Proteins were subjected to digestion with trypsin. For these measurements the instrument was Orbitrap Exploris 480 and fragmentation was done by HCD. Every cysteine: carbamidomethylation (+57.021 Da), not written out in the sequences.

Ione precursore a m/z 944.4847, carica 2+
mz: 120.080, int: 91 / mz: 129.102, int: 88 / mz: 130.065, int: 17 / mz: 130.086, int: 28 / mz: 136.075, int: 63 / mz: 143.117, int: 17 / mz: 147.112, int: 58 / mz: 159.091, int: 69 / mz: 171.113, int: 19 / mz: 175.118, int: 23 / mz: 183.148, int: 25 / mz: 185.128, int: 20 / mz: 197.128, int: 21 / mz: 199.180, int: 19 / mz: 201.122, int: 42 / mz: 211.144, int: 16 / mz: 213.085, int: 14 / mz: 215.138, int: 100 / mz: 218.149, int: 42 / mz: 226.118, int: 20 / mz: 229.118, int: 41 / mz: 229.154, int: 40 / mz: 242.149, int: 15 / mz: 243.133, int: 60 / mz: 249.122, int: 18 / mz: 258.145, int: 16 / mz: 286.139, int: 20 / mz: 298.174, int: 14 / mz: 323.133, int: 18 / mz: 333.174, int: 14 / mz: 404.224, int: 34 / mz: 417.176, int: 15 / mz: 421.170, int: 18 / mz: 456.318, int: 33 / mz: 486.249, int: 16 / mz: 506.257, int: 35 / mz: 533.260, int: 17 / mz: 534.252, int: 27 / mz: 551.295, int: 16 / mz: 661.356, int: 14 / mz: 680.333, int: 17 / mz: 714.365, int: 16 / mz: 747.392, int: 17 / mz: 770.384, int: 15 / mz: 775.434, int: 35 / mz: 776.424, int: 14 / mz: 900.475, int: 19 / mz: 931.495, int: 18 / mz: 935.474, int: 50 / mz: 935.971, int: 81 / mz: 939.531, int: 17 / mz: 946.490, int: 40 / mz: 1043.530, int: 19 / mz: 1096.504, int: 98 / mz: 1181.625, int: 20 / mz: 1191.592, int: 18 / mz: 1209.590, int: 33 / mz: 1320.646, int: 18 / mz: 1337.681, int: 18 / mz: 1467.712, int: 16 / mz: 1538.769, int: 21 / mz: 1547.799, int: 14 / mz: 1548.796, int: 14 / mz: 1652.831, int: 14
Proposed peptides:
* QPDPIKLPGFDEFWAK (prob. 99%)
Formula: C91H130N20O24 | Theoretical neutral mass: 1886.9567 Da | Order not shown by the fragments: Q1-P2, P4-K6, P8-D11
Marked peaks: {"y1": 147.11, "y2": 218.15, "y3": 404.22, "y4": 551.30, "y5": 680.33, "y9": 1096.50, "y10": 1209.59, "y13": 1547.80, "b2": 226.12, "b12": 1337.68, "y1-H2O": 129.10, "y1-NH3": 130.09, "y2-NH3": 201.12, "b3-H2O": 323.13, "b4-NH3": 421.17, "b5-NH3": 534.25, "b6-H2O": 661.36, "b7-NH3": 775.43, "b11-NH3": 1191.59, "b12-NH3": 1320.65, "b13-NH3": 1467.71, "prec-H2O 2+": 935.47, "prec-NH3 2+": 935.97, "PI-CO internal": 183.15, "PI internal": 211.14, "PD internal": 213.09, "PGFD internal": 417.18, "imm. F": 120.08, "imm. W": 159.09, "y13 isotope": 1548.80}